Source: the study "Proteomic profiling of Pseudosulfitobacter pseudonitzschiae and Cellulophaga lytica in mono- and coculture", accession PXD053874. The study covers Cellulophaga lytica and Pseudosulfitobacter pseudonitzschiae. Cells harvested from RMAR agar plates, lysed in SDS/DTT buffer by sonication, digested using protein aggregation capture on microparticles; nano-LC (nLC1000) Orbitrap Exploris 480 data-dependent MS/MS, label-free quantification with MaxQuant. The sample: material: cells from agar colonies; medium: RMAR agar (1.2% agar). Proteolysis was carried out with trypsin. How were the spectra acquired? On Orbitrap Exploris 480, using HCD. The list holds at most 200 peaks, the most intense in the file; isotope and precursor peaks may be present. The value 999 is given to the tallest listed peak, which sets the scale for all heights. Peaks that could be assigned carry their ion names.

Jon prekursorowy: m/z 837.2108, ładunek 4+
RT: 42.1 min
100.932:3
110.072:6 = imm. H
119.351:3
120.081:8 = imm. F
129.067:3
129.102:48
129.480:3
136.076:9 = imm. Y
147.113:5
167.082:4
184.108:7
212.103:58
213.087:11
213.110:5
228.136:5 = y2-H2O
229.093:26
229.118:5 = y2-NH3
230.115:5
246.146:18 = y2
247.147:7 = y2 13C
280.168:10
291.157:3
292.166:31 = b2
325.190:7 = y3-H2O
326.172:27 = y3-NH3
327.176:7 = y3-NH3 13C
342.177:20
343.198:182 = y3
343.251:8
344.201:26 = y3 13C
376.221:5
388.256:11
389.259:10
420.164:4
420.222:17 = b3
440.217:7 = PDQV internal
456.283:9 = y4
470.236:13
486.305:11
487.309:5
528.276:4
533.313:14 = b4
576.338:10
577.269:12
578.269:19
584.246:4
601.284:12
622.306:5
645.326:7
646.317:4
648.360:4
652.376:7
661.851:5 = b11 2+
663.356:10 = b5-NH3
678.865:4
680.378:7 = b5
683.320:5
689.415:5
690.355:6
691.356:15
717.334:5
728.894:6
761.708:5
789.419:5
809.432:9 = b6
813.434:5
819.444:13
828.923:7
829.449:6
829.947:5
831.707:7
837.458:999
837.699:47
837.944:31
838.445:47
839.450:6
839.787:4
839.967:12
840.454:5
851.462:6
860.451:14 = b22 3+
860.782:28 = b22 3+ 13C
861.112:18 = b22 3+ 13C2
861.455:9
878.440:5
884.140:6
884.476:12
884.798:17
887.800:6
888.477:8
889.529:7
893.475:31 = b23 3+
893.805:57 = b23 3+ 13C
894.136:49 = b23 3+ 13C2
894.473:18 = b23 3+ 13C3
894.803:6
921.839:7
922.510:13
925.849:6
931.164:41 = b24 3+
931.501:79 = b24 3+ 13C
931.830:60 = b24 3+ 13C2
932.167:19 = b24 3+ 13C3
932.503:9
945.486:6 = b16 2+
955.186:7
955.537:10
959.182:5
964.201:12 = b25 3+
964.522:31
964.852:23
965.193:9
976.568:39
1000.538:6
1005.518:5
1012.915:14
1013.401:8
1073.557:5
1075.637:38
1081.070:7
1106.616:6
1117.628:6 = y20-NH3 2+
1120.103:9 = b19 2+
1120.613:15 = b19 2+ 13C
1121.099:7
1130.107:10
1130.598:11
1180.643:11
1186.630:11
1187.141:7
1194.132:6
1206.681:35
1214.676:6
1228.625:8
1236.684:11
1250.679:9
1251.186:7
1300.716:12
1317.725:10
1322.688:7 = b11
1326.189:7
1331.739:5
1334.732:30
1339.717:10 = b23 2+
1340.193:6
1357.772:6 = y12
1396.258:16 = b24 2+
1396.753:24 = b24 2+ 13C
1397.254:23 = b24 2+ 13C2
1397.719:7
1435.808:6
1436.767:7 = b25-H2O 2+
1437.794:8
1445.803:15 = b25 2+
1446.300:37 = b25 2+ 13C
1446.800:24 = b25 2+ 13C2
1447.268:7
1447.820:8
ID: YKQIFEANTNLLKNPDVIHPDQVLVIPNL
P(correct): 0.99
Other possibilities: none
Mods: none
Mass error: +0.2 ppm
Matched intensity: 32%
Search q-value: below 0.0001
Source protein: Peptidoglycan-binding lysin domain protein (Celly_0179, F0RGI9)
Residues: 98-126
Species: Cellulophaga lytica
Observed mass: 3344.814 Da
Order taken from the database: Y1-K2, A7-L11, L12-D16, I18-H19, P20-Q22, N28-L29